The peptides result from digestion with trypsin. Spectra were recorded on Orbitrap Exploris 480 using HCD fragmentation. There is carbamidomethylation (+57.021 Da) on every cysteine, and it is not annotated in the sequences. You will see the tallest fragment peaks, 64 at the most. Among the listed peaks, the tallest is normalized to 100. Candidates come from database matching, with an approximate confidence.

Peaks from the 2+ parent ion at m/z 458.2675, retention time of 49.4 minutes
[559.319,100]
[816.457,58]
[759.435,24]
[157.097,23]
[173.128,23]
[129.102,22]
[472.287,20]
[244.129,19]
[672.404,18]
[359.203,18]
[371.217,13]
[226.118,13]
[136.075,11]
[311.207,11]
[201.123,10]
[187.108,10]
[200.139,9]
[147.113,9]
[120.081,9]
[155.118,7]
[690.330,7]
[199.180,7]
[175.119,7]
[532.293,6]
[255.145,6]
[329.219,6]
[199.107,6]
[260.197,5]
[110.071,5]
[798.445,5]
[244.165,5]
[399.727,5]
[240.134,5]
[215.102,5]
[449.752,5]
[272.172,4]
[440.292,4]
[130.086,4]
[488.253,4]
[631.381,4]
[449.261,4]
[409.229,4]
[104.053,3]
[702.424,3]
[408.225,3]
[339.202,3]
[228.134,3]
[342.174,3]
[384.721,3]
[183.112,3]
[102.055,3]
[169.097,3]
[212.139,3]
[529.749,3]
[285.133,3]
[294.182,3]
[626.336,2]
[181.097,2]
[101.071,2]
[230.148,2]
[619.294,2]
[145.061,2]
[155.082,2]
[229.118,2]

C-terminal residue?
R, arginine.

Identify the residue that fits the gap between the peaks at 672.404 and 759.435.
Observed difference: 87.031. Matching residue: serine (S). Residue mass: 87.032.

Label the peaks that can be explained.
a2	129.102
int(GS)	145.061
b2	157.097
int(SI-CO)	173.128
y1	175.119
int(SI-H2O)	183.112
int(SI)	201.123
b3-H2O	226.118
y4-NH3++	228.134
b3	244.129
y2-NH3	255.145
y2	272.172
b4-H2O	339.202
y3-NH3	342.174
y3	359.203
y7-H2O++	371.217
y8-H2O++	399.727
p-H2O++	449.261
p-NH3++	449.752
y4	472.287
y5	559.319
y6	672.404
y7	759.435
y8-H2O	798.445
y8	816.457

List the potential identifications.
VGSISISPR - 0.95

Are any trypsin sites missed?
There are none.

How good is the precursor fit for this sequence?
m/z (calc) = 458.2665; error = +2.1 ppm.

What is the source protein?
Glutamine-dependent NAD(+) synthetase (nadE, Q8ABA5, Bacteroides thetaiotaomicron), residues 612 to 620; the same sequence is also encoded elsewhere (other genes: 3).

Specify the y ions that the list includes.
y1, y2, y3, y4, y5, y6, y7 and y8.